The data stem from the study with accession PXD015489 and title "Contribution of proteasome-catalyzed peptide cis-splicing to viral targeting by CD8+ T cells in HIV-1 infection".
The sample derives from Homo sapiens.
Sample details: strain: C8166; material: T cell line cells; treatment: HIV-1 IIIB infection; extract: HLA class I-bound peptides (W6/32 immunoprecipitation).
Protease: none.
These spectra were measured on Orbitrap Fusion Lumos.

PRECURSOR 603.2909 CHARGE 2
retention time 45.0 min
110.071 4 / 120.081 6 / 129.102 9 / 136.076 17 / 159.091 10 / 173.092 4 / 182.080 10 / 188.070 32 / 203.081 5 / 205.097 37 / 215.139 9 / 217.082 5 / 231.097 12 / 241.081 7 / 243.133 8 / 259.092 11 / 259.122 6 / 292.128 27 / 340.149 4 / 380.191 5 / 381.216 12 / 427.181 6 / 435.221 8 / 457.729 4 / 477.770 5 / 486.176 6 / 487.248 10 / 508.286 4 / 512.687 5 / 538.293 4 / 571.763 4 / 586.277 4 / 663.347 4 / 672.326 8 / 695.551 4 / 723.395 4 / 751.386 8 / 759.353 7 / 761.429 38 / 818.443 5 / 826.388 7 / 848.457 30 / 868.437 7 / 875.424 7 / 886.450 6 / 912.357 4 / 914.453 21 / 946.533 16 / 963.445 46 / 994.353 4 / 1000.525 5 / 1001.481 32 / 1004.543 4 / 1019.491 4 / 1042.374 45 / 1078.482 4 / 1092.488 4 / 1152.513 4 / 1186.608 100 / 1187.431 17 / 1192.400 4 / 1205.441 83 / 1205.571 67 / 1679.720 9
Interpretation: LEHKGWYSW
Certainty: almost certain, 99%
Chemical formula: C59H76N14O14
Mass error: +0.6 ppm
Matched intensity: 35%
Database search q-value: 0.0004
Organism: Homo sapiens
Residues whose order the peaks leave open: G5-W6
Labelled peaks:
y1	205.10
y2	292.13
y6	826.39
y7	963.45
y8	1092.49
b2	243.13
b3	380.19
b4	508.29
b6	751.39
b7	914.45
b7²⁺	457.73
b8	1001.48
a2	215.14
a6	723.40
a7	886.45
precursor	1205.57
imm(H)	110.07
imm(Y)	136.08
imm(W)	159.09